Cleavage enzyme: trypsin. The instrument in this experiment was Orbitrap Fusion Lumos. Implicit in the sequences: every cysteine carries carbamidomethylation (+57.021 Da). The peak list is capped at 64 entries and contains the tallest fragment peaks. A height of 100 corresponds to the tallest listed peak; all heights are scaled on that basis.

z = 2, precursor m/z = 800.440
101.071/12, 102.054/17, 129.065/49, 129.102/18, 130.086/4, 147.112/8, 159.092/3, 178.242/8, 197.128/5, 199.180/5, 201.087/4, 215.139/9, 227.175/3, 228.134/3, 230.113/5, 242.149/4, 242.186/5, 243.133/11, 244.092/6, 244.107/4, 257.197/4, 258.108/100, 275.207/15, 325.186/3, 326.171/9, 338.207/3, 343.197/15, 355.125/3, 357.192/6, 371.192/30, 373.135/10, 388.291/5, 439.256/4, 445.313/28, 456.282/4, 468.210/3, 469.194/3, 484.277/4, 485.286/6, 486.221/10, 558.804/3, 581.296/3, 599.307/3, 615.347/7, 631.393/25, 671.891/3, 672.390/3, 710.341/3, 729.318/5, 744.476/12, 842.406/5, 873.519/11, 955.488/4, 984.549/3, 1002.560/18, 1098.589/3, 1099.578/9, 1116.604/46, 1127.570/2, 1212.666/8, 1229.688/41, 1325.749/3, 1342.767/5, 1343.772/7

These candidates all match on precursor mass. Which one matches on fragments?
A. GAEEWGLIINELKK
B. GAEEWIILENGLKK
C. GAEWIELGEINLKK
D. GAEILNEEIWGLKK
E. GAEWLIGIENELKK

Choose D, GAEILNEEIWGLKK. b and y ion matches: 8 for A, 8 for B, 8 for C, 18 for D and 8 for E.

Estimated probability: 99%
What each peak is:
mz,ion
101.071,a2
102.054,imm. E
129.065,b2
129.102,y1-H2O
130.086,y1-NH3
147.112,y1
159.092,imm. W
199.180,internal IL-CO
201.087,internal AE
215.139,internal EI-CO
227.175,internal IL
228.134,internal LN
230.113,a3
242.186,internal LK
243.133,internal EI
244.092,internal NE
244.107,internal WG
257.197,y2-H2O
258.108,b3
275.207,y2
343.197,a4
355.125,internal NEE-H2O
357.192,internal IWG
371.192,b4
373.135,internal NEE
388.291,y3
445.313,y4
456.282,a5
484.277,b5
485.286,internal WGLK
486.221,internal LNEE
558.804,y9 2+
581.296,b6-NH3
615.347,y10 2+
631.393,y5
671.891,y11 2+
672.390,y11 2+ M+1
710.341,b7-NH3
744.476,y6
873.519,y7
984.549,y8-H2O
1002.560,y8
1098.589,y9-H2O
1099.578,y9-NH3
1116.604,y9
1212.666,y10-NH3
1229.688,y10
1325.749,y11-NH3
1342.767,y11
1343.772,y11 M+1